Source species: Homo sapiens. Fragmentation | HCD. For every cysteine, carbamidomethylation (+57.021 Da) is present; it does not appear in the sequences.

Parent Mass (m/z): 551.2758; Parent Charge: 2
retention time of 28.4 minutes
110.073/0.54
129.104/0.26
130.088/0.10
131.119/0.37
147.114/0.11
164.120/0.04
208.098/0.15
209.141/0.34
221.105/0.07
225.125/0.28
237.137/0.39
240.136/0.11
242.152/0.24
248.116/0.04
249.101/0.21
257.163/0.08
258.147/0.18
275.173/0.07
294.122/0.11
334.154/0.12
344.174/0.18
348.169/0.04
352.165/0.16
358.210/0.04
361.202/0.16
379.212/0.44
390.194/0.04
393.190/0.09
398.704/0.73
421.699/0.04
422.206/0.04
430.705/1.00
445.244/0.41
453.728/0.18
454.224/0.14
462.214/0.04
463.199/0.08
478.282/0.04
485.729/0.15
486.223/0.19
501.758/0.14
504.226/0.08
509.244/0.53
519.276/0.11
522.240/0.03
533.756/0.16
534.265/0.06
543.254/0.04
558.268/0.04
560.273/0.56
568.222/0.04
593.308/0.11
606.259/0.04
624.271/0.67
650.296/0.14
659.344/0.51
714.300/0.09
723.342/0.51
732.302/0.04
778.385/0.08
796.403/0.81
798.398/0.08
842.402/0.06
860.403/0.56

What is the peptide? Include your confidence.
  LQHVDSM(+15.99)QK [confident, 99%]

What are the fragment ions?
* 110.073 = H immonium
* 129.104 = y1-H2O
* 130.088 = y1-NH3
* 147.114 = y1
* 209.141 = internal HV-CO
* 225.125 = b2-NH3
* 237.137 = internal HV
* 242.152 = b2
* 257.163 = y2-H2O
* 258.147 = y2-NH3
* 275.173 = y2
* 352.165 = internal HVD
* 358.210 = y3-CH4SO
* 361.202 = b3-H2O
* 379.212 = b3
* 398.704 = y7-CH4SO 2+
* 421.699 = y7-H2O 2+
* 430.705 = y7 2+
* 445.244 = y4-CH4SO
* 478.282 = b4
* 485.729 = y8-H2O 2+
* 486.223 = y8-NH3 2+
* 509.244 = y4
* 519.276 = prec-CH4SO 2+
* 560.273 = y5-CH4SO
* 593.308 = b5
* 606.259 = y5-H2O
* 624.271 = y5
* 659.344 = y6-CH4SO
* 723.342 = y6
* 796.403 = y7-CH4SO
* 860.403 = y7

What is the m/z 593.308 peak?
What appears at m/z 593.308 is b5, namely the first 5 residues (LQHVD), charge 1+.